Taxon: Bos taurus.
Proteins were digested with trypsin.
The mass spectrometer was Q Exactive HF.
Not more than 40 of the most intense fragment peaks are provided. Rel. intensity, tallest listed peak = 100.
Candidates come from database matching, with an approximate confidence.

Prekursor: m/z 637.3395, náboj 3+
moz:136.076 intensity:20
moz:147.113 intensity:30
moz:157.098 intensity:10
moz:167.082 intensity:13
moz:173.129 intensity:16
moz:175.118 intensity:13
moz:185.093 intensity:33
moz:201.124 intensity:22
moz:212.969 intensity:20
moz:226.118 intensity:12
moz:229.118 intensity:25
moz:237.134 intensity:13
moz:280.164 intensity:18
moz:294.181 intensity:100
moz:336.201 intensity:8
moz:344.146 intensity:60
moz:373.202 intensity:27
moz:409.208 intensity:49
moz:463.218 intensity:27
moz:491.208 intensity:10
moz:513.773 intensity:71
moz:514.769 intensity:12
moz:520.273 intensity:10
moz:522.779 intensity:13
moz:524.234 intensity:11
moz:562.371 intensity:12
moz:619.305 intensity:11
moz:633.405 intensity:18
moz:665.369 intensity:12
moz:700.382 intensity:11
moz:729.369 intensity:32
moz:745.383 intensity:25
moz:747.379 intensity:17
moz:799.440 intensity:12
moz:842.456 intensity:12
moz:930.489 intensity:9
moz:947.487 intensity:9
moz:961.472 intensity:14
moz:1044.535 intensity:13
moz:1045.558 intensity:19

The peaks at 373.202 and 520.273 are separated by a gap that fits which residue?
The step is 147.071; phenylalanine (F) has residue mass 147.068 and matches it.

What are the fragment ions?
y1 +K (147.113) | y3 +PE (373.202) | y4 +F (520.273) | y6 +PQ (745.383) | y8 +SE (961.472) | b2 +VH (237.134) | b3 +V (336.201) | b5 +IL (562.371) | b6 +A (633.405)

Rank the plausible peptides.
VHVILAQSTSEPQFPEK
Confidence: firm, 99%

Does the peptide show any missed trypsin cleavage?
None present.

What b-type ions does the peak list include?
b2, b3, b5 and b6.

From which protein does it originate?
Phosphatidylcholine transfer protein (PCTP, P02720), residues 130 to 146.

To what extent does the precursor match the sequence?
The expected m/z is 637.3388, making the error +1.1 ppm.